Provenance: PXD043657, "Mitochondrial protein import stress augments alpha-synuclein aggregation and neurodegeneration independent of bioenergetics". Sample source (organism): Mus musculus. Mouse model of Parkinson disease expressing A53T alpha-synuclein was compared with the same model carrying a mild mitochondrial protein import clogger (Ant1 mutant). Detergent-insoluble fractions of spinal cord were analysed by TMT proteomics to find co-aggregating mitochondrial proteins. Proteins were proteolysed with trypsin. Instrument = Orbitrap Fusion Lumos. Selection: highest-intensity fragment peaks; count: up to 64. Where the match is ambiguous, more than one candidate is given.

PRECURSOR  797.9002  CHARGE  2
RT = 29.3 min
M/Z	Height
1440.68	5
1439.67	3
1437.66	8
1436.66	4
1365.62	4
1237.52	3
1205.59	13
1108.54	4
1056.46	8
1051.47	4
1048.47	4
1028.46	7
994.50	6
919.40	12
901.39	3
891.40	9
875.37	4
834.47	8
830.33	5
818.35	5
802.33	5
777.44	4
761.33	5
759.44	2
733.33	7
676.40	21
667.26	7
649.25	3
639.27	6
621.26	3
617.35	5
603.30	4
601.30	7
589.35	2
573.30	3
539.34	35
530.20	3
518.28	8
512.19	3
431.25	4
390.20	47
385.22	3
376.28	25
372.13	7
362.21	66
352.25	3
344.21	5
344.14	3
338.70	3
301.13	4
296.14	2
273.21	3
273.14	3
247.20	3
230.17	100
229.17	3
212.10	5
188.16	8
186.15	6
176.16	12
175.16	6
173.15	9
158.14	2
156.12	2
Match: [+229.1629]-C[+57.0215]PNC[+57.0215]GTHYK[+229.1629]
Match probability: 0.99
Runners-up: nothing close
Modified residues: a TMT 6/10/11-plex tag on the N-terminus, carbamidomethylation on C1, carbamidomethylation on C4 and a TMT 6/10/11-plex tag on K9
Chemical formula: C62[13C]8H109N17[15N]2O19S2
Explained intensity: 74%
Bond coverage: 8 of 8
Peak identities: 212.10 internal PN | 230.17 tag ion | 273.14 internal HY-CO | 296.14 internal GTH | 301.13 internal HY | 362.21 a1 | 372.13 internal PNC[+57.0215] | 376.28 y1 | 390.20 b1 | 530.20 internal PNC[+57.0215]GT | 539.34 y2 | 573.30 a3 | 601.30 b3 | 603.30 y8²⁺ | 667.26 internal PNC[+57.0215]GTH | 676.40 y3 | 733.33 a4 | 759.44 y4-H2O | 761.33 b4 | 777.44 y4 | 818.35 b5 | 834.47 y5 | 891.40 a6 | 901.39 b6-H2O | 919.40 b6 | 994.50 y6 | 1028.46 a7 | 1056.46 b7 | 1108.54 y7 | 1205.59 y8